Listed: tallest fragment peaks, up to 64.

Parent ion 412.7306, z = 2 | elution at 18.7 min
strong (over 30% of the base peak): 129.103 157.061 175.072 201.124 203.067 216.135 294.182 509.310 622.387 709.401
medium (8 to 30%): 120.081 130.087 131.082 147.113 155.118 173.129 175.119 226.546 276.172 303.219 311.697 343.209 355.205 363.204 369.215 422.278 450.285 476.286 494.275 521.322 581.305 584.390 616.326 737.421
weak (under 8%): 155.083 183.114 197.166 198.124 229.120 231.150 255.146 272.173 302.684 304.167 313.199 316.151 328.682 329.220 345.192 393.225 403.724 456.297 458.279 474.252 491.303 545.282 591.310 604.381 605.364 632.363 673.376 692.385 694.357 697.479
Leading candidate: SDISKFK (firm)
Mods: none
Bond coverage: 6 of 6
Species: Fervidobacterium pennivorans
Precursor neutral mass: 823.447 Da
Peak assignments: {"y(1)-H2O": 129.10, "y(4)": 509.31, "b(2)": 203.07, "a(2)": 175.07, "y(2)": 294.18, "internal SK": 216.14, "internal IS": 201.12, "internal IS-CO": 173.13, "y(1)": 147.11, "y(6)": 737.42, "y(1)-NH3": 130.09, "y(3)": 422.28, "internal ISKF": 476.29, "internal SKF": 363.20, "imm(F)": 120.08, "y(2)-H2O": 276.17, "y(6)++": 369.22, "internal ISK": 329.22, "y(4)-H2O": 491.30, "internal SKF-H2O": 345.19, "b(3)": 316.15, "internal SK-H2O": 198.12, "y(5)-H2O": 604.38, "precursor-H2O++": 403.72, "y(5)-NH3": 605.36, "internal IS-H2O": 183.11, "internal DI": 229.12}

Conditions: The origin of the sample is Fervidobacterium pennivorans DSM 9078. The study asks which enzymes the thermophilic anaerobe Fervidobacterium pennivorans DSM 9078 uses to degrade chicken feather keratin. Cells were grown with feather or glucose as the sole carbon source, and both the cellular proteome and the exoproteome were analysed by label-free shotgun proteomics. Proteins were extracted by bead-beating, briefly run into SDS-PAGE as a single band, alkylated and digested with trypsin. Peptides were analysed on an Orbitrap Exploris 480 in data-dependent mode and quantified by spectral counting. Sample conditions: strain: DSM 9078; genome: CP003260. The protease here was trypsin. Instrument for these spectra: Orbitrap Exploris 480.